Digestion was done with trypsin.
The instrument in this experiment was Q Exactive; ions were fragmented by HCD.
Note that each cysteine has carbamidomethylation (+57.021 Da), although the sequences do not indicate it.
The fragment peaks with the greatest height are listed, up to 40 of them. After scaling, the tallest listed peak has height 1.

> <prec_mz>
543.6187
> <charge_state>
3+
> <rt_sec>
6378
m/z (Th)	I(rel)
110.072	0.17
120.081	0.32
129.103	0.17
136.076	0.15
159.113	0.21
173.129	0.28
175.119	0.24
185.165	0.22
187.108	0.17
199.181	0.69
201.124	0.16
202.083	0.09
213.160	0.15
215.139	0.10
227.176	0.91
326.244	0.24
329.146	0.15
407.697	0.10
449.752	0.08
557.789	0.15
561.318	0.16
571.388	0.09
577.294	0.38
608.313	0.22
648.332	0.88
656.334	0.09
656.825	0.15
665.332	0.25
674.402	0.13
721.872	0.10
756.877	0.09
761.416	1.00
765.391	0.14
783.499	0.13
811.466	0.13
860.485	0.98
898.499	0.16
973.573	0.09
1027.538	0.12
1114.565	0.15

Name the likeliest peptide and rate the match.
#1 VSLNTSESHICLIR	firm

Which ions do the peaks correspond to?
110.072 → Imm-H
159.113 → a2
175.119 → y1
187.108 → b2
449.752 → y7^2
557.789 → y9^2
561.318 → y4
608.313 → y10^2
656.334 → y11-H2O^2
656.825 → y11-NH3^2
665.332 → y11^2
674.402 → y5
721.872 → y12^2
756.877 → y13-NH3^2
765.391 → y13^2
811.466 → y6
898.499 → y7
1027.538 → y8
1114.565 → y9

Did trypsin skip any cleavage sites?
No.

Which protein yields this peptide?
Small-subunit processome Utp12 domain-containing protein (RCJMB04_2a19, Q5ZMH2, Gallus gallus), residues 362 to 375 (not unique: other genes encoding it, 1).

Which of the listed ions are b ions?
b2.

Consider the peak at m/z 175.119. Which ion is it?
The m/z 175.119 peak is y1, meaning the last residue (R), charge 1+.